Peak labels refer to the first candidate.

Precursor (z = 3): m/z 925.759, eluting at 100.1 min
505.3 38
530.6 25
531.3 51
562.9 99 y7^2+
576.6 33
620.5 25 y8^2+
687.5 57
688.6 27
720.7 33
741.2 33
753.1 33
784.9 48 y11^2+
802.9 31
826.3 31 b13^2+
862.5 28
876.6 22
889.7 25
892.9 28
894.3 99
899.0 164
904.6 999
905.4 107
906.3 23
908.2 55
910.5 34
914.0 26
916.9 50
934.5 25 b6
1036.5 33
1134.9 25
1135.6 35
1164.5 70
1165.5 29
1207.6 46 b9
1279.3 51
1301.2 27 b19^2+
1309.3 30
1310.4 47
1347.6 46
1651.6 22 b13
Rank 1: [+229.1629]-SQMTQEASDEAEDMK[+229.1629]EAM[+15.9949]NR - about even; alternatively [+229.1629]-SQMTQEASDEAEDM[+15.9949]K[+229.1629]EAMNR - less likely
Taxon: Homo sapiens
Neutral mass: 2774.255 Da

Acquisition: The biological source of the sample is Homo sapiens. Proteins were proteolysed with trypsin. How were the spectra acquired? On Orbitrap Fusion, using CID. Fragment masses are of low resolution, good to about 0.5 m/z.